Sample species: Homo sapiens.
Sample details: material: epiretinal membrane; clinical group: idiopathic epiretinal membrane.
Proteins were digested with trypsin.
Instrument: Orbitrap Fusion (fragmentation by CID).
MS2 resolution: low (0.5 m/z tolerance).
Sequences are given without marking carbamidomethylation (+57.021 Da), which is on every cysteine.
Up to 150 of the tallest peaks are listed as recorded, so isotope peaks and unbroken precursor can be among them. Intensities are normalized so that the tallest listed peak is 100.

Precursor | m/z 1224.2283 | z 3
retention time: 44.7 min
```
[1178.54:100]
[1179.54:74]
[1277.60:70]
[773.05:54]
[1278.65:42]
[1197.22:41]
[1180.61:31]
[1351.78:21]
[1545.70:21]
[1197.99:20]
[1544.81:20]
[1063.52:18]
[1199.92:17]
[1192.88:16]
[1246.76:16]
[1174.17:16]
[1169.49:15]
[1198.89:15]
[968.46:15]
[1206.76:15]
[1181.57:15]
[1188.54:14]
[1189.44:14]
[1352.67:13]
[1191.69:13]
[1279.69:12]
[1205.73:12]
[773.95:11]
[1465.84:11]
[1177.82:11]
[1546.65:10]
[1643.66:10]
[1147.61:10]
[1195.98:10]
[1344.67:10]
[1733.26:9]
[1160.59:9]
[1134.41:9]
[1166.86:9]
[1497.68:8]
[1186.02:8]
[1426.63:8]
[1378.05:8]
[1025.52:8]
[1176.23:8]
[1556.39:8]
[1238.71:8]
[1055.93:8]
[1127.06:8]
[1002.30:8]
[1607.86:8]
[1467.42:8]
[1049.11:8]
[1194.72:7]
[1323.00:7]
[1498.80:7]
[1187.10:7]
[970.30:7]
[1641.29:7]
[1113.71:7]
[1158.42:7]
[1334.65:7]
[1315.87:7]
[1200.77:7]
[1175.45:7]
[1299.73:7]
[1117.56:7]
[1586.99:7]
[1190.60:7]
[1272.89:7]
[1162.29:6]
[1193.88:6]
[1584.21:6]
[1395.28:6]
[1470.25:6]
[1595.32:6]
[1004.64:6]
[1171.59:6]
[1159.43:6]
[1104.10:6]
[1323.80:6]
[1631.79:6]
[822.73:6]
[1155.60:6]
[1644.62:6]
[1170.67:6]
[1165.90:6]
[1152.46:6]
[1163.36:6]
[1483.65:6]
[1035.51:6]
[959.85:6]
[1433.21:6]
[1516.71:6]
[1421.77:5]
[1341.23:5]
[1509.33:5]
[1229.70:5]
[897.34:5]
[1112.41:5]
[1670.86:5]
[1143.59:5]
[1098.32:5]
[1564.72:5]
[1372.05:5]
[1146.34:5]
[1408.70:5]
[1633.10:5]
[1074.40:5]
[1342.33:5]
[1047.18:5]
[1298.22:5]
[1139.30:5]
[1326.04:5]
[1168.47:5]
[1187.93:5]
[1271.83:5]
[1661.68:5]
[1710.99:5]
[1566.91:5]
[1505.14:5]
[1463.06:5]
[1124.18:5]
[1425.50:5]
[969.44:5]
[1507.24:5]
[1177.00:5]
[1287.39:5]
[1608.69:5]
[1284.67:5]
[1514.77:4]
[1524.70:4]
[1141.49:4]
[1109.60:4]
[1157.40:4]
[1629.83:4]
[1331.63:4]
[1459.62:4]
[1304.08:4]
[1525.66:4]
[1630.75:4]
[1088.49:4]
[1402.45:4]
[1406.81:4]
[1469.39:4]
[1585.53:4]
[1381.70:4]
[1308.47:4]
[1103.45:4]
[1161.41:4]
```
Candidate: QEQAPVEDAGPTGANEDDSDVPAVVPLSEYDAVER as its M+1 isotope
Chance of being right: 65%
Runners-up: QEQAPVEDAGPTGAN[Deamidated]EDDSDVPAVVPLSEYDAVER 10%
The 1 Da shift has two readings: isotope or deamidation.
Observed mass: 3669.663 Da (M+1 peak)
Peak annotations for the first candidate: 1178.54 y10+, 1277.60 y11+, 1544.81 y14+, 773.05 y14++, 1195.98 y22++, 897.34 b8+, 1025.52 b10+, 1147.61 b23++, 1197.22 b24++, 1246.76 b25++, 968.46 y8+ or b9+, 1063.52 b21++ or y9-H2O+, 1351.78 y26++ or b27++, 1179.54 y10+ iso1, 1278.65 y11+ iso1, 1545.70 y14+ iso1